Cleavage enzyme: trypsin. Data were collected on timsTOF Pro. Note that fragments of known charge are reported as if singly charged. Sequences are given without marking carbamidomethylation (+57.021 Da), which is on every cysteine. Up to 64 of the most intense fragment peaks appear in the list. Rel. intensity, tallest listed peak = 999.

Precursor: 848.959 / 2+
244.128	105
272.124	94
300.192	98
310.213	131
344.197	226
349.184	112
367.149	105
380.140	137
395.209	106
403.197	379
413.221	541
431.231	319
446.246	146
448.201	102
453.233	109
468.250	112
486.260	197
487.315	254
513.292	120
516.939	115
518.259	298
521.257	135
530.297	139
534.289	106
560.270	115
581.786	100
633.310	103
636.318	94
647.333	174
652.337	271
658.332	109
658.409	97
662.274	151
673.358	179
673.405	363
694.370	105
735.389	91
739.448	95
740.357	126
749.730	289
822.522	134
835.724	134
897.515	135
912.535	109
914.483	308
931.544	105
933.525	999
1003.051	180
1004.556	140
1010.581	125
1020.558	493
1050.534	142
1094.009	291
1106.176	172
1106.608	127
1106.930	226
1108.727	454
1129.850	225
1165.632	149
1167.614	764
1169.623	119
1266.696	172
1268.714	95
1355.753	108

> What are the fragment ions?
- y2-NH3, 244.13
- int VLS, 300.19
- b3, 344.20
- b4-H2O, 413.22
- b4, 431.23
- y4, 487.32
- b5, 530.30
- y5, 673.41
- y7, 933.53
- y8, 1020.56
- y9, 1167.61
- y10, 1266.70

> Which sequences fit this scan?
1) MVLSVFSPYWLINK (99%)

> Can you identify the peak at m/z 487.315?
The peak at m/z 487.315 comes from y4, that is, the last 4 residues (LINK), charge 1+.

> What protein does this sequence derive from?
Intermembrane lipid transfer protein VPS13C (VPS13C, Q709C8), residues 2764 to 2777.